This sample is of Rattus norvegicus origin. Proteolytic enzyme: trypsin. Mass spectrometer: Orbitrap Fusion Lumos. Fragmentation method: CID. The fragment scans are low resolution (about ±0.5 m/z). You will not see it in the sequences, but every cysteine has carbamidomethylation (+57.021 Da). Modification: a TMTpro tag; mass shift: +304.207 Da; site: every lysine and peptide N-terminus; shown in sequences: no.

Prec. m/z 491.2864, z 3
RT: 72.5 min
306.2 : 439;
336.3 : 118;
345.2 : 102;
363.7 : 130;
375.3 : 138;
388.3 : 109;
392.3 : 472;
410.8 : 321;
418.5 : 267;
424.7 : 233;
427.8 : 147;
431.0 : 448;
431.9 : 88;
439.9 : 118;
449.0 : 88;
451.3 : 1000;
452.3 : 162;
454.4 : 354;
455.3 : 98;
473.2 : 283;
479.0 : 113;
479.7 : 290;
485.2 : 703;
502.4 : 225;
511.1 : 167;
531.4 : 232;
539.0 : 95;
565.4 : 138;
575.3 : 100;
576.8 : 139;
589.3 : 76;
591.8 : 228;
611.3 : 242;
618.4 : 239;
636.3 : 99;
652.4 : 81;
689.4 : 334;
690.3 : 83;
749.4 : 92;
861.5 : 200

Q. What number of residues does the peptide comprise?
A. Residues: 8.

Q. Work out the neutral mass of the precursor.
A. Taking the proton mass 1.00728 off the m/z and then multiplying by 3 gives 1470.837 Da.

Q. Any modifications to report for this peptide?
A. Yes. What should be reported: oxidation on M1.

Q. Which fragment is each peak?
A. 451.3 -> y1+ +K; 652.4 -> y3+ +SN; 410.8 -> b5++; 454.4 -> y6++ or b6++; 511.1 -> y7++ or b7++; 565.4 -> y2+ or b2+; 485.2 -> p-H2O+++

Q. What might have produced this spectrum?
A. M[Oxidation]IPASSNK
Assignment confidence: secure, 98%

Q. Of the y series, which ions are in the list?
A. y1 and y3.